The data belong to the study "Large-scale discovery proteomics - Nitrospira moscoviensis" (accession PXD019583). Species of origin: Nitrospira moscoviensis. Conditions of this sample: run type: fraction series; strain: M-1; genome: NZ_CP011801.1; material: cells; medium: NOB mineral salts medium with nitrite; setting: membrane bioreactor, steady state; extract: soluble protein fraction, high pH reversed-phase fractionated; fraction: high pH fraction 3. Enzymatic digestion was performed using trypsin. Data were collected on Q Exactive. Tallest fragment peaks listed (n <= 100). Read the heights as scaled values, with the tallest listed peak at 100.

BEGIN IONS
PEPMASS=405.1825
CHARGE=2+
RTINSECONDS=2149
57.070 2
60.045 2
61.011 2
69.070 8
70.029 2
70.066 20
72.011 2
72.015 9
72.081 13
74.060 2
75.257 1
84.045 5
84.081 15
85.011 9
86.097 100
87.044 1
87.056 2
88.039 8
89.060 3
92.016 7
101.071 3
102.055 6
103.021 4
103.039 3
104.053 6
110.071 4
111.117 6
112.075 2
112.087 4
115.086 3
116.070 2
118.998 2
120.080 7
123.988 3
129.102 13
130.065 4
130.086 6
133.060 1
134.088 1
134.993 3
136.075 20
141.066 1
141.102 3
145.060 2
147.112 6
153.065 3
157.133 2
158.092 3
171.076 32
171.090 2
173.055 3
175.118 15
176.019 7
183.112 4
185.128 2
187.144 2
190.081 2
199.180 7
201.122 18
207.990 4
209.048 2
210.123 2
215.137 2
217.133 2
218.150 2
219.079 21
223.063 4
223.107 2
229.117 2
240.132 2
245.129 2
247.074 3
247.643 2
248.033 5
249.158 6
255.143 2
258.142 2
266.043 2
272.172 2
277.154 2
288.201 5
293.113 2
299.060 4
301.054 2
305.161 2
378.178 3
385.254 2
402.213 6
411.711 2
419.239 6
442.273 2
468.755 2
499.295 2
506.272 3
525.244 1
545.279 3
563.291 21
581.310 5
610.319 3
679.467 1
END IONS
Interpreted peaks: 175.118 (y1) | 419.239 (y3) | 506.272 (y4) | 563.291 (y5) | 247.074 (b2) | 158.092 (y1-17) | 305.161 (y2-17) | 402.213 (y3-17) | 545.279 (y5-18) | 88.039 (a1) | 219.079 (a2) | 60.045 (imm S) | 70.066 (imm P) | 104.053 (imm M) | 112.087 (imm R-17) | 120.080 (imm F)
Peptide candidates:
- DMGSPFR	high, 90%
Formula: C34H52N10O11S
Monoisotopic mass: 808.3538 Da
Mass error: -4.1 ppm
Share of listed intensity explained: 22%
Backbone bonds with an ion: 4 of 6
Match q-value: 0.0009
From protein: Putative Signal peptide peptidase SppA (NITMOv2_3323, A0A0K2GFI8)
Species: Nitrospira moscoviensis
Observed mass: 808.350 Da